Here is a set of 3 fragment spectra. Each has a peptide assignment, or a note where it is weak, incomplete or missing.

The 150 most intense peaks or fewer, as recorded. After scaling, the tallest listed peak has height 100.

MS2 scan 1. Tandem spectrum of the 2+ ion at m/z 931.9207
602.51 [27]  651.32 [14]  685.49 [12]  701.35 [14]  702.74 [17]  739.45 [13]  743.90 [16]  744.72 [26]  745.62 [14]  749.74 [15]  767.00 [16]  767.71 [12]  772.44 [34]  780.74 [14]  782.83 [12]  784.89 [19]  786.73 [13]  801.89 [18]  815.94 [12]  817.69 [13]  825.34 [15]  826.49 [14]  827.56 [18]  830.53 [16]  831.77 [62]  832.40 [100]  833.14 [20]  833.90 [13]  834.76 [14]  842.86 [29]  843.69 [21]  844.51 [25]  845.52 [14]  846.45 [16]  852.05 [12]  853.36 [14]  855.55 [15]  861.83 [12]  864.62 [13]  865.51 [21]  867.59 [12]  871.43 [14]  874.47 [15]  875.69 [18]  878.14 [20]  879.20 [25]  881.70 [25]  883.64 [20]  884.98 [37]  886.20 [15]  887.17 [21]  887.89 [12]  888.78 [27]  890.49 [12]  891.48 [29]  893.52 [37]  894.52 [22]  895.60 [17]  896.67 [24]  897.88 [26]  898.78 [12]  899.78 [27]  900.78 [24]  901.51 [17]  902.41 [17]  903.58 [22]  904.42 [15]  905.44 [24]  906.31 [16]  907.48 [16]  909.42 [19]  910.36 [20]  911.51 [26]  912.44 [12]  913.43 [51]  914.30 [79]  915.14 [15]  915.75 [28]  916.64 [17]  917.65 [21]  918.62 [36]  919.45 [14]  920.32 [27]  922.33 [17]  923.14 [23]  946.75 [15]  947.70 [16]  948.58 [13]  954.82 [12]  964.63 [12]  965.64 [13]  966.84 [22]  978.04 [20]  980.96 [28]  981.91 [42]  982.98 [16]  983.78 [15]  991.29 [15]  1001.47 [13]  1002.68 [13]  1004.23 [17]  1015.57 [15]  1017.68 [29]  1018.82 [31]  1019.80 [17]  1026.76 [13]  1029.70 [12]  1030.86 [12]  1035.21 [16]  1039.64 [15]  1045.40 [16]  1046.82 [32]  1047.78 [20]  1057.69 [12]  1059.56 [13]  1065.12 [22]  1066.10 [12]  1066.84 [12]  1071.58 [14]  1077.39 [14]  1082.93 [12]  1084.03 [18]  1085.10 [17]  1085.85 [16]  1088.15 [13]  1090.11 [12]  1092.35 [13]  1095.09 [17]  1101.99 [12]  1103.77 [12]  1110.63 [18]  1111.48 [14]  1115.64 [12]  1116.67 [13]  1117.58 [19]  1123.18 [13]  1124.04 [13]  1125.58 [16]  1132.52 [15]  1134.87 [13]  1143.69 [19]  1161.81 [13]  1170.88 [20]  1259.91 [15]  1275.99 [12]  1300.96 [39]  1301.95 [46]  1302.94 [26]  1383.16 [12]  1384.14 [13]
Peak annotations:
- 602.51: y5
- 832.40: y7
- 844.51: b8
- 845.52: b8 isotope
- 922.33: p-H2O++
- 946.75: y8
- 1017.68: y9
- 1029.70: b10
- 1116.67: y10
- 1300.96: y12
Sequence: DGSDWPSVANMVANNQR selected as M+2
Conf.: 35%

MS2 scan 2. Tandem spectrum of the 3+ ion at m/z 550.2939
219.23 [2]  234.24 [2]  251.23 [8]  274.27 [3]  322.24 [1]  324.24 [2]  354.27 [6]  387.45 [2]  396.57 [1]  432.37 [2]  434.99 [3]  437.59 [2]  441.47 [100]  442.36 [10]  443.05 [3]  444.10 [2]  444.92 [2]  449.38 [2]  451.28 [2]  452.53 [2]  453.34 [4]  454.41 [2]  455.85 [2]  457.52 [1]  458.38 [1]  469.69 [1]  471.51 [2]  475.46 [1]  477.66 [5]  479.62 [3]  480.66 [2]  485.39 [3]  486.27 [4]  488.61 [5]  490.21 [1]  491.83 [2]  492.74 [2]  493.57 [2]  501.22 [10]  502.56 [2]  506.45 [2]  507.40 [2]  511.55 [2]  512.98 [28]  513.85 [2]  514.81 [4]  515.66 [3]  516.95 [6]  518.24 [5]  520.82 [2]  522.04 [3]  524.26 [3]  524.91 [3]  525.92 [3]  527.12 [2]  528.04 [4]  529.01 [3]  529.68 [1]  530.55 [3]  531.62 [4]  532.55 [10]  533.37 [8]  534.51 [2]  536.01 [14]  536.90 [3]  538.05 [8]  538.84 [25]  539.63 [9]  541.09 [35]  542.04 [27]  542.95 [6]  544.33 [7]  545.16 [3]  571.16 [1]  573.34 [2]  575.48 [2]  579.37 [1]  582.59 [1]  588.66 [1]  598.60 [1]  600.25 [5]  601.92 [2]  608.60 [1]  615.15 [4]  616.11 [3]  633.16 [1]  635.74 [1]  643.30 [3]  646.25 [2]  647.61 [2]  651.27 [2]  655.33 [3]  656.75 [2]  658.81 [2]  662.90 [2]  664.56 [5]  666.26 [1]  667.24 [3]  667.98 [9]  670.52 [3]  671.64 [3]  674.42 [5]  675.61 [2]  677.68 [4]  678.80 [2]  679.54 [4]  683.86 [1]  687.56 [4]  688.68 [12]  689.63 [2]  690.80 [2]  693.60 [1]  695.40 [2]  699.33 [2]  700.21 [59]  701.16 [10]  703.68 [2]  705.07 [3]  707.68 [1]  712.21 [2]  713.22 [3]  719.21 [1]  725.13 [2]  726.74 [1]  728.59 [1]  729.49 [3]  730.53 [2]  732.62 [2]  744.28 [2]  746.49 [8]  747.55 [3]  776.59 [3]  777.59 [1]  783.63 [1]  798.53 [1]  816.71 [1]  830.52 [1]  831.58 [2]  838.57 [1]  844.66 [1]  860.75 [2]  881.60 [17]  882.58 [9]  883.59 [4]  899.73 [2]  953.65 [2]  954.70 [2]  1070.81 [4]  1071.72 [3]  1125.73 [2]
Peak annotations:
- 251.23: b2
- 274.27: y2
- 512.98: y14+++
- 536.01: y10++
- 674.42: y6
- 675.61: y6 isotope
- 688.68: b13++
- 700.21: y13++
Sequence: LHAEKPPSDVTAEVR
Conf.: 95%
Matched intensity: 18%

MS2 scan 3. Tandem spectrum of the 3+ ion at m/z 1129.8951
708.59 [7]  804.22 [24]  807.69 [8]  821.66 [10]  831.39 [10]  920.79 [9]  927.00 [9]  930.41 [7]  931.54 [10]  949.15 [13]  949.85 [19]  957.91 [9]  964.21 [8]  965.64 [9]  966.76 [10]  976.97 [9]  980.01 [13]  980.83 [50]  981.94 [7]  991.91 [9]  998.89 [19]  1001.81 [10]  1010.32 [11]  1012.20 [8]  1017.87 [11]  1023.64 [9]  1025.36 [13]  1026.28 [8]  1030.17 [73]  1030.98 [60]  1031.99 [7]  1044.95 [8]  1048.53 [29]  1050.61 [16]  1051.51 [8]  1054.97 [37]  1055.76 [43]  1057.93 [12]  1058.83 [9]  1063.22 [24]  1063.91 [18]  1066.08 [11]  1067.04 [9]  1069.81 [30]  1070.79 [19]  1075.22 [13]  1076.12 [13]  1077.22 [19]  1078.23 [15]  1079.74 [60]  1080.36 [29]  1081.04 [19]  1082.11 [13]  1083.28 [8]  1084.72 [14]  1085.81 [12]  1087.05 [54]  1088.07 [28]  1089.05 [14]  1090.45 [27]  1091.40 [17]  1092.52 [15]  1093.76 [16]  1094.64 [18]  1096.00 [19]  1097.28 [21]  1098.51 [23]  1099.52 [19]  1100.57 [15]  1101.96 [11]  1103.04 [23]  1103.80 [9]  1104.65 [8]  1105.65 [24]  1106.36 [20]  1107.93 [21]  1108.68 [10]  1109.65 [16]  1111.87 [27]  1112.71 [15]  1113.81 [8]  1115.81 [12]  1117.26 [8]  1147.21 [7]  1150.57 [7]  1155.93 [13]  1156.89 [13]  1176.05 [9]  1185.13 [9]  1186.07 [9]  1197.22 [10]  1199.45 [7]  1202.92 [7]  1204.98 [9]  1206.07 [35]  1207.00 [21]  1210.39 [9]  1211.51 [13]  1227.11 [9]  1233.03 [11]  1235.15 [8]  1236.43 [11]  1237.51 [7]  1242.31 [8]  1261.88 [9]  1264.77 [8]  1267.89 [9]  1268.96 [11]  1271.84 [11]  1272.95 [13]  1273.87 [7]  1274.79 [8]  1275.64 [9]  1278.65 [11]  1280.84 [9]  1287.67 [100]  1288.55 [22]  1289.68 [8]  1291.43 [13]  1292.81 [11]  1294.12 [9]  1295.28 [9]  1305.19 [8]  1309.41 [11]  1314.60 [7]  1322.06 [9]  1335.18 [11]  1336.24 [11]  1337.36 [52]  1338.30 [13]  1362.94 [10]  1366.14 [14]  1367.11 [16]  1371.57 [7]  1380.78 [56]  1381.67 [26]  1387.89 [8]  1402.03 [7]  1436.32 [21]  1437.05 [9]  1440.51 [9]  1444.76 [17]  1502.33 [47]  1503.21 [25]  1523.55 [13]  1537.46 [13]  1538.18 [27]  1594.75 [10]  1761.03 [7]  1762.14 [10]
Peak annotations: nothing assigned
Sequence: no confident match

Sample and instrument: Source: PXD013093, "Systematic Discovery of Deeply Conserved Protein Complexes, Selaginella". The sample was obtained from Selaginella moellendorffii. The enzyme used for digestion was trypsin. The instrument was Orbitrap Fusion Lumos. MS2 resolution: low (0.5 m/z tolerance).